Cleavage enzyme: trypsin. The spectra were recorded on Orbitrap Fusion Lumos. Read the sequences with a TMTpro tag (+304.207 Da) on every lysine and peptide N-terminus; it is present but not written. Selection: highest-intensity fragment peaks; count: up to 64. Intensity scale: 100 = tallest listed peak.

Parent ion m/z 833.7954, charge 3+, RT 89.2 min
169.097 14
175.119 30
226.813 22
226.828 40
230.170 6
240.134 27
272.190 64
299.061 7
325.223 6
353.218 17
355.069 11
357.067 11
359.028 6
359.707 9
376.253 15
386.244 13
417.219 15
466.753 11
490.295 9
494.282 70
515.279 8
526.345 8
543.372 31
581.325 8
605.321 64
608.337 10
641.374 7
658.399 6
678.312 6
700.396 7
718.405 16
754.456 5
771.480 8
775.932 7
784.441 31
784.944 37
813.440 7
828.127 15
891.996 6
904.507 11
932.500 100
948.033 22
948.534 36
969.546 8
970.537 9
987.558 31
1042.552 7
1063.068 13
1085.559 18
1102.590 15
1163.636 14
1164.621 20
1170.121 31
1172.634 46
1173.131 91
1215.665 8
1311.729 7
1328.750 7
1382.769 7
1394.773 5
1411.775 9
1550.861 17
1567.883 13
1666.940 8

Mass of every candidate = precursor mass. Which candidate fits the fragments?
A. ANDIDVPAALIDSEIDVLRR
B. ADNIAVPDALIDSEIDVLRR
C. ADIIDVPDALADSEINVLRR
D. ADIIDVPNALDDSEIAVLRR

Answer: A, ANDIDVPAALIDSEIDVLRR. Matched fragment ions of the b and y series: 22 for A, 17 for B, 5 for C and 4 for D.

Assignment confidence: 0.99
Fragment annotation: 175.119 -> y1; 543.372 -> y4; 272.190 -> y4 2+; 658.399 -> y5; 771.480 -> y6; 386.244 -> y6 2+; 987.558 -> y8; 494.282 -> y8 2+; 1102.590 -> y9; 1215.665 -> y10; 608.337 -> y10 2+; 1328.750 -> y11; 700.396 -> y12 2+; 1567.883 -> y14; 784.441 -> y14 2+; 1666.940 -> y15; 948.033 -> y17 2+; 376.253 -> b1; 490.295 -> b2; 605.321 -> b3; 718.405 -> b4; 932.500 -> b6; 526.345 -> y4-NH3; 641.374 -> y5-NH3; 754.456 -> y6-NH3; 969.546 -> y8-H2O; 970.537 -> y8-NH3; 1085.559 -> y9-NH3; 1311.729 -> y11-NH3; 1382.769 -> y12-NH3; 1550.861 -> y14-NH3; 775.932 -> y14-NH3 2+; 904.507 -> a6; 828.127 -> prec-NH3 3+; 169.097 -> int PA; 240.134 -> int PAA; 353.218 -> int PAAL; 581.325 -> int PAALID; 784.944 -> y14 2+ 13C; 948.534 -> y17 2+ 13C